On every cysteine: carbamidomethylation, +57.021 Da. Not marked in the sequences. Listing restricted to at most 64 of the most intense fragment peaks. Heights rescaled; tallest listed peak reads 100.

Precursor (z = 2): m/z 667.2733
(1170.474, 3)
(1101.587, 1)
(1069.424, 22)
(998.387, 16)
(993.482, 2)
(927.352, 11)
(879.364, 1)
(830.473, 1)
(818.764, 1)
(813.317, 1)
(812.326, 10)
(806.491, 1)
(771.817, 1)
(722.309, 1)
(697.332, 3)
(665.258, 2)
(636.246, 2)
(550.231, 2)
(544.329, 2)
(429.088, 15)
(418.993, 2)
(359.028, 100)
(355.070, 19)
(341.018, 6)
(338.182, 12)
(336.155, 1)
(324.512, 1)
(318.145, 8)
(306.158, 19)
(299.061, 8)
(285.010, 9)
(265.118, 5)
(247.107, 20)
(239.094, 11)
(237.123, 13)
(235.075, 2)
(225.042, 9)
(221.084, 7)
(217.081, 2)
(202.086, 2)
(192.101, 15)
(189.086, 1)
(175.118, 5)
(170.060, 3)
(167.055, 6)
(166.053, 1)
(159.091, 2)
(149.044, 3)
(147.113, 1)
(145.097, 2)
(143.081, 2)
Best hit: YTAADFDEDMR 0.99
Elemental formula: C56H80N14O22S
Error: +2.1 ppm
Bond coverage: 9 of 10
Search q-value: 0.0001
Source protein: Dynein heavy chain, cytoplasmic (dhc-1, Q19020)
Precursor neutral mass: 1332.532 Da
Peak identities: 1069.424 y9+, 247.107 b2-H2O+, 306.158 y2+, 998.387 y8+, 237.123 a2+, 927.352 y7+, 812.326 y6+, 318.145 b3-H2O+, 265.118 b2+, 175.118 y1+, 1170.474 y10+, 550.231 y4+, 665.258 y5+, 336.155 b3+

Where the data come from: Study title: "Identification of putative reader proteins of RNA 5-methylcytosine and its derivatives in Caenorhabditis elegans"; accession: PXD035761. Sample species: Caenorhabditis elegans. Conditions of this sample: material: whole worm lysate, RNA bait pulldown; time: gravid adult; medium: NGM plates with E. coli HB101. The digesting enzyme was trypsin. Spectra from Q Exactive. Note that fragments of known charge are reported as if singly charged.